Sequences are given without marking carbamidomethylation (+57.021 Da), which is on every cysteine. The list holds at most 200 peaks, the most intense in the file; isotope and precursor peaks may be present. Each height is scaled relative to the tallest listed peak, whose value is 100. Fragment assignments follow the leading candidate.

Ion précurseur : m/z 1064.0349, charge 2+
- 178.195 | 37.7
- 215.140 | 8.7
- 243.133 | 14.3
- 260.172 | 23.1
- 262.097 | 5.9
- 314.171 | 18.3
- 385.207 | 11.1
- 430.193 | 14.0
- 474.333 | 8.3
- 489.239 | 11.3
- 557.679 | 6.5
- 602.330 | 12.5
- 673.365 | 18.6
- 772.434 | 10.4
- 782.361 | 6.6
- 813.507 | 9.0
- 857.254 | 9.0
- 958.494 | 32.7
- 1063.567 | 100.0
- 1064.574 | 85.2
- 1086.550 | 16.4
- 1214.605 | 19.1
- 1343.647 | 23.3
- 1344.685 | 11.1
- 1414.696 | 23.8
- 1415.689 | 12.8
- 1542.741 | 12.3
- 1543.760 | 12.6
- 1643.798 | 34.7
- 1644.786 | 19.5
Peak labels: 260.172 = y(2) +AR[+14.0157]; 489.239 = y(4) +ND; 602.330 = y(5) +L; 673.365 = y(6) +A; 772.434 = y(7) +V; 958.494 = y(9) +GE; 1086.550 = y(10) +Q; 1214.605 = y(11) +Q; 1343.647 = y(12) +E; 1414.696 = y(13) +A; 1542.741 = y(14) +Q; 1643.798 = y(15) +T; 243.133 = b(2) +LE; 314.171 = b(3) +A; 385.207 = b(4) +A; 215.140 = a(2); 430.193 = internal-TQAE; 1415.689 = y(13) isotope
Assignment: LEAAVTQAEQQGEVALNDAR[+14.0157] [strong]
Modified residues: methylation on R20
Monoisotopic mass: 2126.0604 Da
Mass error: -2.4 ppm
Matched intensity: 51%
Backbone bonds with an ion: 15 of 19
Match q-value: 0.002
Measured neutral mass: 2126.055 Da

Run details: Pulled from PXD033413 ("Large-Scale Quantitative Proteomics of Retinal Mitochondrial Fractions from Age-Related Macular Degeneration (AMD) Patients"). Organism of origin: Homo sapiens. Sample details: material: retinal pigment epithelium, organelle-enriched fraction; clinical group: no AMD (Minnesota Grading System stage 1). The protease used was trypsin. The data come from Orbitrap Fusion Lumos.